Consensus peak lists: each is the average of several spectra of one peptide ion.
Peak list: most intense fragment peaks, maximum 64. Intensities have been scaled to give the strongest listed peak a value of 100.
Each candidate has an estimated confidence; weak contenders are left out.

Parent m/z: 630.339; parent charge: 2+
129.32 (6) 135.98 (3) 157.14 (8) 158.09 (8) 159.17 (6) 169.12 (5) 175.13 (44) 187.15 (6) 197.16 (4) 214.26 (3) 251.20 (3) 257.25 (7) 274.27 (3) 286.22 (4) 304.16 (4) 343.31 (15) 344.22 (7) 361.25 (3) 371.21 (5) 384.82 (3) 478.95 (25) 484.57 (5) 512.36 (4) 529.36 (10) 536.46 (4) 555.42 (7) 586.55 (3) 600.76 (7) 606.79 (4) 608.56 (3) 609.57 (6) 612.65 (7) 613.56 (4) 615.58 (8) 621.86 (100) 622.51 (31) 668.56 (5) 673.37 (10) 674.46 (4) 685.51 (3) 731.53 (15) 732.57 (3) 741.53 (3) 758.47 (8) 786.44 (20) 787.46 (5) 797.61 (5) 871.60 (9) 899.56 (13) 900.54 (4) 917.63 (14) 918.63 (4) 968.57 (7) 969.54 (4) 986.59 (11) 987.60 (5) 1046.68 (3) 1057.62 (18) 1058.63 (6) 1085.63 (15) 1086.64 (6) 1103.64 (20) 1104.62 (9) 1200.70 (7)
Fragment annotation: y(1) = 175.13 | y(2) = 274.27 | y(3) = 361.25 | y(7) = 731.53 | y(9) = 917.63 | y(10) = 1046.68 | y(11) = 1103.64 | b(2) = 214.26 | b(5) = 529.36 | b(7) = 673.37 | b(8) = 786.44 | b(9) = 899.56 | b(10) = 986.59 | b(11) = 1085.63 | y(1)-H2O = 157.14 | y(1)-NH3 = 158.09 | y(2)-NH3 = 257.25 | b(2)-NH3 = 197.16 | b(5)-NH3 = 512.36 | b(10)-H2O = 968.57 | a(1) = 129.32 | a(8) = 758.47 | a(9) = 871.60 | a(11) = 1057.62 | b(3) or y(3)-H2O = 343.31 | y(7) M+1 = 732.57 | b(8) M+1 = 787.46 | y(9) M+1 = 918.63 | b(10) M+1 = 987.60 | y(11) M+1 = 1104.62
Likeliest peptide: RGEGEGSIISVR, firm
Modified residues: none; Theoretical neutral mass: 1258.6630 Da; Intensity explained: 50%; Cleavages seen: 9 of 11; Residues the ladder does not order: G4-E5, G6-S7

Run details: The sample was obtained from Zea mays. Fragmentation was carried out by HCD. Fragment tolerance: 0.5 m/z.